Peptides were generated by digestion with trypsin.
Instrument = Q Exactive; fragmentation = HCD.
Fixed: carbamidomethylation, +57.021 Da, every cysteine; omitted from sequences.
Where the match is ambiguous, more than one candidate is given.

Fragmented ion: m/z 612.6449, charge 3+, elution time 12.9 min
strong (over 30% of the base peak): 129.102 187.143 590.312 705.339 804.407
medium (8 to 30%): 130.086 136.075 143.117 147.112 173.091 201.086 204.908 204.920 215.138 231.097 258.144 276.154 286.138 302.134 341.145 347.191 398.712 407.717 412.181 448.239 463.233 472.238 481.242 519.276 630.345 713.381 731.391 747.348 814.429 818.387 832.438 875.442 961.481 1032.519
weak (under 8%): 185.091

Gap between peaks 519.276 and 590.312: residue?
The residue matching the gap of 71.036 is alanine (A), residue mass 71.037.

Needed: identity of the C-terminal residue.
Lysine, i.e. K.

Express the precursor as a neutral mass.
The value is 1834.913 Da, the product of (m/z − 1.00728) and 3.

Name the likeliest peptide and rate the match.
{"TLKGETTTEAVDAATAEK": "almost certain, 99%"}

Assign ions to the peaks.
129.102: y1-H2O
130.086: y1-NH3
147.112: y1
173.091: int. AT
187.143: a2
201.086: int. EA
215.138: b2
231.097: int. ET
258.144: y2-H2O
276.154: y2
286.138: int. AVD
302.134: int. TEA
347.191: y3
407.717: b8-H2O++
448.239: y4
472.238: b9-H2O++
481.242: b9++
519.276: y5
590.312: y6
630.345: b6
705.339: y7
713.381: b7-H2O
731.391: b7
747.348: y15++
804.407: y8
814.429: b8-H2O
832.438: b8
875.442: y9
961.481: b9
1032.519: b10

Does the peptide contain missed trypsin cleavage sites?
1, located after K3.